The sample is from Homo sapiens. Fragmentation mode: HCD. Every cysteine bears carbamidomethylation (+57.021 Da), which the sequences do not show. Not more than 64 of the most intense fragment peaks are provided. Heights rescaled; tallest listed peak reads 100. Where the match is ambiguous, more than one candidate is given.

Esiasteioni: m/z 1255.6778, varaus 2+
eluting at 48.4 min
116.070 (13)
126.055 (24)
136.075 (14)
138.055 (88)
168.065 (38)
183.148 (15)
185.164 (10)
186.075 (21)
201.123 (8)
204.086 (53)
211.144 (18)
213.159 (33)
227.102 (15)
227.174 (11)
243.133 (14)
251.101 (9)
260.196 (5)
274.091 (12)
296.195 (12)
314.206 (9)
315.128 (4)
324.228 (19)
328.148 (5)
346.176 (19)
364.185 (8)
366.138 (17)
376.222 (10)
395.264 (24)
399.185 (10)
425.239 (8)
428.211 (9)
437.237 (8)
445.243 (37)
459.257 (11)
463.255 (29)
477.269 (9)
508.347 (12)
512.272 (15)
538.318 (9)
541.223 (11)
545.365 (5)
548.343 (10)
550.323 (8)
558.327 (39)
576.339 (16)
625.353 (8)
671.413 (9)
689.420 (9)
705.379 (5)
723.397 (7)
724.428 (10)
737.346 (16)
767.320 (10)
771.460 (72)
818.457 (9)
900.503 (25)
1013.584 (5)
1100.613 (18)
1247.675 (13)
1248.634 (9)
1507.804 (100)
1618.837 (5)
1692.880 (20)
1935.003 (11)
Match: LVYSILEGQPYFSIEPETAIIK
Estimated confidence: 99%
Modified residues: none
Formula: C119H184N24O35
Share of listed intensity explained: 59%
Cleavages seen: 13 of 21
Source protein: Cadherin-8 (CDH8, P55286)
Protein's organism: Homo sapiens
Precursor neutral mass: 2509.341 Da
Order not shown by the fragments: L1-V2, G8-Q9, P10-Y11, F12-S13, P16-E17, T18-I20, I21-K22
Labelled peaks:
136.075	Imm-Y
185.164	a2
201.123	SI internal
213.159	b2
227.102	EP internal
227.174	IL internal
243.133	LE internal
251.101	YS internal
260.196	y2
296.195	SIL-H2O internal
314.206	SIL internal
315.128	EGQ internal
328.148	PET internal
346.176	YSI-H2O internal
364.185	YSI internal
376.222	b3
399.185	PETA internal
428.211	LEGQ internal
445.243	b4-H2O
463.255	b4
477.269	YSIL internal
512.272	PETAI internal
545.365	y5
548.343	a5
558.327	b5-H2O
576.339	b5
625.353	PETAII internal
671.413	b6-H2O
689.420	b6
737.346	PYFSIE internal
771.460	y7
818.457	b7
900.503	y8
1013.584	y9
1247.675	y11
1507.804	y13
1618.837	y14-NH3
1692.880	y15
1935.003	y17